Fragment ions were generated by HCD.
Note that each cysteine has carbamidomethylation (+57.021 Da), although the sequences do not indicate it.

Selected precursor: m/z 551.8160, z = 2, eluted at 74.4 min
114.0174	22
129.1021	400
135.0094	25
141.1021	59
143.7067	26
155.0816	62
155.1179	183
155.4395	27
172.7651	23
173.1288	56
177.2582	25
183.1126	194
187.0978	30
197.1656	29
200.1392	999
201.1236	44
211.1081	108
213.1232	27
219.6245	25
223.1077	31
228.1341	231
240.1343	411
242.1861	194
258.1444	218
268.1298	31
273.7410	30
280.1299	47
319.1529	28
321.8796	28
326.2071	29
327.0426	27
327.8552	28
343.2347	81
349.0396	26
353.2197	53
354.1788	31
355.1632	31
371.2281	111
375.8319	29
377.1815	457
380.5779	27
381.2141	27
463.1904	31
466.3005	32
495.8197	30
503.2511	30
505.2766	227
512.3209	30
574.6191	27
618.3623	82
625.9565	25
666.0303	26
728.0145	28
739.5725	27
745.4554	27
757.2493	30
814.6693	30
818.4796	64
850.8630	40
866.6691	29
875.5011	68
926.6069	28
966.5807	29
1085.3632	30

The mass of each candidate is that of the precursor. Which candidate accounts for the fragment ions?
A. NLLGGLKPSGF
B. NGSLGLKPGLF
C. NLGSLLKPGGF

Option C. Matched fragment ions of the b and y series: 3 for A, 0 for B and 8 for C.

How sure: confident
Assigned peaks: y2 at 223.1077 | y3 at 280.1299 | y4 at 377.1815 | y5 at 505.2766 | y6 at 618.3623 | y8 at 818.4796 | y9 at 875.5011 | b2 at 228.1341 | b2-NH3 at 211.1081 | b3-NH3 at 268.1298 | b4-H2O at 354.1788 | b4-NH3 at 355.1632 | a2 at 200.1392 | internal PG at 155.0816 | internal SL-CO at 173.1288 | internal SL-H2O at 183.1126 | internal SL at 201.1236 | internal LGS-H2O at 240.1343 | internal LK at 242.1861 | internal LGS at 258.1444 | internal LGSL at 371.2281